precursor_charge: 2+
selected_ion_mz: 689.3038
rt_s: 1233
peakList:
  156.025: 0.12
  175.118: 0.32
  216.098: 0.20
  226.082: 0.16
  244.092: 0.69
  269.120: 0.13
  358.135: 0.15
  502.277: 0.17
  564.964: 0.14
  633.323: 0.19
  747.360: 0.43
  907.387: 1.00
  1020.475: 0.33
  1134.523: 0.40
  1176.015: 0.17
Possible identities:
- NENLC[Carbamidomethyl]NMNNVR | 0.99
Calculated mass: 1376.5925 Da
Error: +0.4 ppm
Matched intensity: 88%
Cleavages seen: 7 of 10
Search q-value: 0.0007
Measured neutral mass: 1376.593 Da
Order not shown by the fragments: N1-E2, N8-V10
What each peak is: 907.387 -> y7; 244.092 -> b2; 747.360 -> y6; 1134.523 -> y9; 1020.475 -> y8; 175.118 -> y1; 216.098 -> a2; 633.323 -> y5; 502.277 -> y4; 226.082 -> b2-H2O; 358.135 -> b3

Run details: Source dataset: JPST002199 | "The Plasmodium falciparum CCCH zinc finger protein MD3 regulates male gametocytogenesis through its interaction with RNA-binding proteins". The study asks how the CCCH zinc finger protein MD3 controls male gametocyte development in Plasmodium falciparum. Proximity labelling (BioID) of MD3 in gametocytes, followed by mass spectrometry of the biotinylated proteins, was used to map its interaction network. The peptides come from proteins digested with trypsin. Fragmentation was done with HCD.